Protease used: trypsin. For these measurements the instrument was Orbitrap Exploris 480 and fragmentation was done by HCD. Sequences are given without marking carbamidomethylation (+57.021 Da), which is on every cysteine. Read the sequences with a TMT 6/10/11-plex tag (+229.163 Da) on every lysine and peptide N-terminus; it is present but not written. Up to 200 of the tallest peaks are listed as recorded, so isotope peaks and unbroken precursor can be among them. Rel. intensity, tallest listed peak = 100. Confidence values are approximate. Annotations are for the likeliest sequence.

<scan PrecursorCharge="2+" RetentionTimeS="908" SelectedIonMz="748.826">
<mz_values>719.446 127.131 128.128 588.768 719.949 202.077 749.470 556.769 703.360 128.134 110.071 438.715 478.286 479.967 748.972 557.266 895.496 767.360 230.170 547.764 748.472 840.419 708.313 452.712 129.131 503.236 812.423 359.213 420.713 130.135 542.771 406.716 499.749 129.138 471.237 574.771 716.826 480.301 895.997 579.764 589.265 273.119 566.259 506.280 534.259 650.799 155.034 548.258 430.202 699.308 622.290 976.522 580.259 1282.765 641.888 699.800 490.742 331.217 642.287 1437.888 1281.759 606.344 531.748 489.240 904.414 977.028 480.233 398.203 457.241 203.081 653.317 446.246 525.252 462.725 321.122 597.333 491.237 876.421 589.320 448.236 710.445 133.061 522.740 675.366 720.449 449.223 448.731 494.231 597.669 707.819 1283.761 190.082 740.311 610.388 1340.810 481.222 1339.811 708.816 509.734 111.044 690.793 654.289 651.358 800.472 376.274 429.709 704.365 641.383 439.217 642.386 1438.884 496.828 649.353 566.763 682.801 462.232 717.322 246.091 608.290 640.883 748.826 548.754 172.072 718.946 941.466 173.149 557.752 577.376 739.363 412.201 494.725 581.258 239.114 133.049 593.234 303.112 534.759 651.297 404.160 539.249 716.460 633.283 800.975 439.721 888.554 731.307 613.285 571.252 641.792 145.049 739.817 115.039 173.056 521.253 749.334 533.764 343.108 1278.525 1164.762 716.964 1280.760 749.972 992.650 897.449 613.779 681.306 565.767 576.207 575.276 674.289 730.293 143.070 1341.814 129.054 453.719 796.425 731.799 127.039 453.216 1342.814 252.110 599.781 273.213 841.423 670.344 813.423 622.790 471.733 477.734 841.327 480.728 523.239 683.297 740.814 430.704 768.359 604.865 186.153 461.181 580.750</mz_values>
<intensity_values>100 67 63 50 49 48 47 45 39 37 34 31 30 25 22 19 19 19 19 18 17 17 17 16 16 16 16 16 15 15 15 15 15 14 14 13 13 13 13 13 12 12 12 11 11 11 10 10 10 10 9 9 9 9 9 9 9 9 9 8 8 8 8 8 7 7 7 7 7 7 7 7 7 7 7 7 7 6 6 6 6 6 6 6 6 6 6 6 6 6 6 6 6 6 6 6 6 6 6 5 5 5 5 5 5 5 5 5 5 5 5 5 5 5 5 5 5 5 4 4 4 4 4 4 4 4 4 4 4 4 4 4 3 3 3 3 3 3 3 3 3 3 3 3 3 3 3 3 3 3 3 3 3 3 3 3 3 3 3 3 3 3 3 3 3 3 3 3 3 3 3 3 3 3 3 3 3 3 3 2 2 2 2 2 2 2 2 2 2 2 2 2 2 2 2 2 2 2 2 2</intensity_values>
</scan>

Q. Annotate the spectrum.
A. [(133.061, "y1 +N"), (190.082, "y2 +G"), (321.122, "y3 +M"), (593.234, "y6 +TGN"), (730.293, "y7 +H"), (359.213, "b1 +E"), (506.280, "b2 +F"), (653.317, "b3 +M[Oxidation]"), (767.360, "b4 +N"), (904.414, "b5 +H"), (452.712, "b5++"), (503.236, "b6++ +T"), (531.748, "b7++ +G"), (588.768, "b8++ +N"), (654.289, "b9++ +M"), (682.801, "b10++ +G"), (172.072, "y2-H2O"), (173.056, "y2-NH3"), (303.112, "y3-H2O"), (576.207, "y6-NH3"), (589.320, "b3-CH4SO"), (703.360, "b4-CH4SO"), (840.419, "b5-CH4SO"), (941.466, "b6-CH4SO"), (494.231, "b6-H2O++"), (494.725, "b6-NH3++"), (522.740, "b7-H2O++"), (579.764, "b8-H2O++"), (674.289, "b10-NH3++"), (331.217, "a1"), (478.286, "a2"), (739.363, "a4"), (876.421, "a5"), (716.826, "precursor-CH4SO++"), (739.817, "precursor-H2O++"), (740.311, "precursor-NH3++"), (748.826, "precursor++"), (273.119, "internal-TGN"), (404.160, "internal-TGNM"), (110.071, "imm(H)"), (230.170, "whole tag"), (127.131, "reporter"), (128.128, "reporter"), (128.134, "reporter"), (129.131, "reporter"), (129.138, "reporter"), (130.135, "reporter"), (453.216, "b5++ M+1"), (453.719, "b5++ M+2"), (523.239, "b7-H2O++ M+1"), (589.265, "b8++ M+1"), (683.297, "b10++ M+1"), (704.365, "b4-CH4SO M+1"), (717.322, "precursor-CH4SO++ M+1"), (740.814, "precursor-NH3++ M+1"), (749.334, "precursor++ M+1"), (768.359, "b4 M+1"), (841.423, "b5-CH4SO M+1")]

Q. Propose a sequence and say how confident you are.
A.
  EFM[Oxidation]NHTGNMGN - 99%